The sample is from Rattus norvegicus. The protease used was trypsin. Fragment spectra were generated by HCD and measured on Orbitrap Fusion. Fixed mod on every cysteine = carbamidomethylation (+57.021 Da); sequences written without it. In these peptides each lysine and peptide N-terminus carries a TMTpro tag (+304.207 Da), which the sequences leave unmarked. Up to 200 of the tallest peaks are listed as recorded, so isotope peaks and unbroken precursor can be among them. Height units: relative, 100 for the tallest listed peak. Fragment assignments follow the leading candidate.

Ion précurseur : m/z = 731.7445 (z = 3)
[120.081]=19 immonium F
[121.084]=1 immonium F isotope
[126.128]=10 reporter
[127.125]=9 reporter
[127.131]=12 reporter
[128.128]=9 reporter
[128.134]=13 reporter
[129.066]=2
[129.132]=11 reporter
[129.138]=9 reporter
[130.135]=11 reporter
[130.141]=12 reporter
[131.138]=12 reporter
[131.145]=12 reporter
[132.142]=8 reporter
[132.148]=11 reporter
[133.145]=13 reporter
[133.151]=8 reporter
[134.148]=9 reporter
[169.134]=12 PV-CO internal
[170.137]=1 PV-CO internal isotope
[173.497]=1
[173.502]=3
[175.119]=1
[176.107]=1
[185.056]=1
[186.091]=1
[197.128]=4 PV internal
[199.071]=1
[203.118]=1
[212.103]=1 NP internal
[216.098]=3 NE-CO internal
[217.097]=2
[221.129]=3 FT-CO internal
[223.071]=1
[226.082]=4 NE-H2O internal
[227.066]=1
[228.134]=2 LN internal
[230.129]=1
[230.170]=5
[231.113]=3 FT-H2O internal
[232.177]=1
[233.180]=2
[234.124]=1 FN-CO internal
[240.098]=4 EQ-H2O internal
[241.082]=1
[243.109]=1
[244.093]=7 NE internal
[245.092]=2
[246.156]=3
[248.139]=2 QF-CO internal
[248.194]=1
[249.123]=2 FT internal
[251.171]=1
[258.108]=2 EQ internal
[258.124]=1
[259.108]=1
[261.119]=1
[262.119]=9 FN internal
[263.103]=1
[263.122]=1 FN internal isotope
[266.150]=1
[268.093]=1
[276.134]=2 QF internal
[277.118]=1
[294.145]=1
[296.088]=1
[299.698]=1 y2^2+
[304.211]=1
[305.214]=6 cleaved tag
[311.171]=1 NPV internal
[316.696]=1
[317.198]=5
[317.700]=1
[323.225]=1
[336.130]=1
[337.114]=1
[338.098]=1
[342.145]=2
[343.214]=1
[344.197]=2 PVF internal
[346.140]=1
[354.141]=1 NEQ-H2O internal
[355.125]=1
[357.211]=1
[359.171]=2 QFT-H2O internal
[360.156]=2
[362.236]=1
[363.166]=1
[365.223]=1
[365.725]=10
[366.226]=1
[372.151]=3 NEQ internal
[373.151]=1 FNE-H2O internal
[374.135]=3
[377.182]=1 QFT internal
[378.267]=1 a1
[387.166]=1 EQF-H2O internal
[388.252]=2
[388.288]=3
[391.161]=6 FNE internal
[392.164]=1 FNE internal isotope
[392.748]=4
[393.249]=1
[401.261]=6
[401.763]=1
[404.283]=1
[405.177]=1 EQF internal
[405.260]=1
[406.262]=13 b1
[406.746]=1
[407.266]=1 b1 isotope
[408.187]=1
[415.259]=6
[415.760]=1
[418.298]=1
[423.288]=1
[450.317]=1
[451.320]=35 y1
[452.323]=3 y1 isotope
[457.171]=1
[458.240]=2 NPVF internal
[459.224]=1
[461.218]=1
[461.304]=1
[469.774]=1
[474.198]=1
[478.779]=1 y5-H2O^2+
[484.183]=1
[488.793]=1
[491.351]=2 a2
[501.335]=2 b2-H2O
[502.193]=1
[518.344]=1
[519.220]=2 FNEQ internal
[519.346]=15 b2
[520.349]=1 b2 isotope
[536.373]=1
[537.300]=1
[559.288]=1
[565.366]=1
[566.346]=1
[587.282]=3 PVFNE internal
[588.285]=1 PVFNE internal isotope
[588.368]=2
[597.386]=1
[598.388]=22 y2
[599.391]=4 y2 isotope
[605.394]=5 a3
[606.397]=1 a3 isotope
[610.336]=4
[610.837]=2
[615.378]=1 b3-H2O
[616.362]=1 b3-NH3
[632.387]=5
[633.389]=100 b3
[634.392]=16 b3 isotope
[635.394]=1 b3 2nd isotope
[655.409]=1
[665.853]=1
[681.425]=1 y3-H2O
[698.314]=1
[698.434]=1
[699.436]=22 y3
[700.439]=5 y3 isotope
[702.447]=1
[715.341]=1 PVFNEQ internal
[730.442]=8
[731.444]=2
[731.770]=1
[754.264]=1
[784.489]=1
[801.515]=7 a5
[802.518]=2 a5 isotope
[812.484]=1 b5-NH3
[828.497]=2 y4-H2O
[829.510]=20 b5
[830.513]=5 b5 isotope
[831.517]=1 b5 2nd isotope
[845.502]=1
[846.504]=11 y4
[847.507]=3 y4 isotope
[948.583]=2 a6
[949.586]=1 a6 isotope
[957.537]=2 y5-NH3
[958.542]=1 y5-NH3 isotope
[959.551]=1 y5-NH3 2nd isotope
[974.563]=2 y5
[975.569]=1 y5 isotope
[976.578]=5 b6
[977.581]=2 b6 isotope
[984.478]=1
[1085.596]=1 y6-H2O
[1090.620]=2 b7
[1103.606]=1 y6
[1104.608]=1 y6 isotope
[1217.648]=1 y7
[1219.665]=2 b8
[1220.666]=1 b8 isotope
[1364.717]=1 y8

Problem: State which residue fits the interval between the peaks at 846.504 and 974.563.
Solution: The residue matching the gap of 128.059 is glutamine (Q), residue mass 128.059.

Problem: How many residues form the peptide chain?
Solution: 13 residues long.

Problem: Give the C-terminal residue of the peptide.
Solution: K = lysine.

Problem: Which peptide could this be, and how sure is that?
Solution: TLNPVFNEQFTFK
Estimated confidence: 99%

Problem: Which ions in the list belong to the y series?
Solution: y1, y2, y3, y4, y5, y6, y7 and y8.

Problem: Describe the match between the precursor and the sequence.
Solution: Error in ppm: -0.5 (calculated m/z 731.7448).

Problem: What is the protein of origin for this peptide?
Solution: Synaptotagmin-1 (Syt1, P21707), residues 201 to 213.